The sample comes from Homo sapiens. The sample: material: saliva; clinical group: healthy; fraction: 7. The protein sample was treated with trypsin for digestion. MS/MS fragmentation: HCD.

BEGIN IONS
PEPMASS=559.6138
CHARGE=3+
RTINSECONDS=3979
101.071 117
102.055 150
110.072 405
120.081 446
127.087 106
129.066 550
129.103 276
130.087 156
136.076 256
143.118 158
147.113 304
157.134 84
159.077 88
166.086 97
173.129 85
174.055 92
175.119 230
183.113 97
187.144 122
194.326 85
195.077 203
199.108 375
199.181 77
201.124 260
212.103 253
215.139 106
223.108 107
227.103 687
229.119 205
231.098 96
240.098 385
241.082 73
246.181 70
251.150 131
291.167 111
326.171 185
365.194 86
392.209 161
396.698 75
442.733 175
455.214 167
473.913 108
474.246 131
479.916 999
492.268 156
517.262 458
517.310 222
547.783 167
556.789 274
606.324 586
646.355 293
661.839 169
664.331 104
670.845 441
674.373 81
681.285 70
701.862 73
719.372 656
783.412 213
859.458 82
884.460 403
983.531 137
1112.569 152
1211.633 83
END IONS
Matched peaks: 175.119 y1 +R | 517.310 y4 +TLQ | 646.355 y5 +E | 783.412 y6 +H | 392.209 y6(2+) | 884.460 y7 +T | 442.733 y7(2+) | 983.531 y8 +V | 492.268 y8(2+) | 1112.569 y9 +E | 556.789 y9(2+) | 1211.633 y10 +V | 606.324 y10(2+) | 670.845 y11(2+) +E | 719.372 y12(2+) +P | 479.916 y12(3+) | 240.098 b2 +[-17.0265]-QQ | 547.783 y9-18(2+) | 661.839 y11-18(2+) | 212.103 a2 | 326.171 int. PEV | 455.214 int. PEVE | 101.071 Q immonium | 102.055 E immonium | 110.072 H immonium
Best candidate: [-17.0265]-QQPEVEVTHETLQR
Reliability: 99%
Molecular formula: C71H113N21O26 | Explained intensity: 51% | Backbone bonds with an ion: 10 of 13 | From protein: Periplakin (PPL, O60437) | Residues: 869-882 | Organism: Homo sapiens | Measured neutral mass: 1675.820 Da | Stretches of unproven order: Q1-Q2, T11-Q13